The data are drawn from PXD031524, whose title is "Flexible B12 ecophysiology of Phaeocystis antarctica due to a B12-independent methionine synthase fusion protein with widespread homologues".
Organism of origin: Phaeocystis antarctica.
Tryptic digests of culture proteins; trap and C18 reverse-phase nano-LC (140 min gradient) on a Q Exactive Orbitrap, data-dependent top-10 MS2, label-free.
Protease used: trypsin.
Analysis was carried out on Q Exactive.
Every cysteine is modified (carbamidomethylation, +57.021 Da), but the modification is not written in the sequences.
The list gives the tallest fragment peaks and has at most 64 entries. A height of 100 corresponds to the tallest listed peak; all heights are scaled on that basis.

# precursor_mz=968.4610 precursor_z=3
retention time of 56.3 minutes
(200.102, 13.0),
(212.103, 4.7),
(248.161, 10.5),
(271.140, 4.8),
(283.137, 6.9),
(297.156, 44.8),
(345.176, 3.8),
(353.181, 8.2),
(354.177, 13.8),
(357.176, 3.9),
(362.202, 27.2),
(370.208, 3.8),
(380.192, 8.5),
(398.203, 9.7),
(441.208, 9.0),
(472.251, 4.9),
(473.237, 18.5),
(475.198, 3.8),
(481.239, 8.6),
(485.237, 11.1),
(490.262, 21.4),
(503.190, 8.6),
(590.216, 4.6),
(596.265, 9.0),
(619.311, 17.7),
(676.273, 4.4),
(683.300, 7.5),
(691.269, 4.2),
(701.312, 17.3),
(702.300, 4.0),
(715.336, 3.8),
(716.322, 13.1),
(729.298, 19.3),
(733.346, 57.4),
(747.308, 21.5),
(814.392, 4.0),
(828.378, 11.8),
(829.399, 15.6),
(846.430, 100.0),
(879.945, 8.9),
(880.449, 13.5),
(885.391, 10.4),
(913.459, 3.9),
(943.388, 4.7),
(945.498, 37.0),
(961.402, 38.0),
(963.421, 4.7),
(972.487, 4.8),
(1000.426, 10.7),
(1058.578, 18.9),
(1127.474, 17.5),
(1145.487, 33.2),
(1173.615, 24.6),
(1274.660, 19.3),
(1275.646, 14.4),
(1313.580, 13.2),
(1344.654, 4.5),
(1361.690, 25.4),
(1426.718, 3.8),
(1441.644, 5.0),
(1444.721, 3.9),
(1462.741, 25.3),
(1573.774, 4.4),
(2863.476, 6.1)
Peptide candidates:
1. AGAATSCGAVDPSPAQTSTDLVLNEQNTK	99%
PTMs: only the fixed ones
Chemical formula: C118H195N35O48S
Share of listed intensity explained: 83%
Cleavages seen: 19 of 28
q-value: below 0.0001
Source protein: Spondin domain-containing protein (PANT1444_LOCUS14407, A0A7S0F174)
Precursor neutral mass: 2902.361 Da
Fragment assignments: b3 (200.102); y2 (248.161); b4 (271.140); internal PAQ (297.156); y3-NH3 (345.176); internal PSPA (353.181); b5-H2O (354.177); internal LNE (357.176); y3 (362.202); internal PAQT (398.203); b6-H2O (441.208); y4-H2O (472.251); y4-NH3 (473.237); internal PSPAQ (481.239); internal LNEQ (485.237); y4 (490.262); y5 (619.311); b8 (676.273); y6-H2O (715.336); y6-NH3 (716.322); b9-H2O (729.298); y6 (733.346); b9 (747.308); y7-NH3 (829.399); y7 (846.430); y16++ (879.945); y16++ 13C (880.449); b11-H2O (943.388); y8 (945.498); b11 (961.402); y9 (1058.578); b13-H2O (1127.474); b13 (1145.487); y10 (1173.615); y11 (1274.660); b15 (1313.580); y12-NH3 (1344.654); y12 (1361.690); b16 (1441.644); y13-H2O (1444.721); y13 (1462.741); y14-NH3 (1573.774)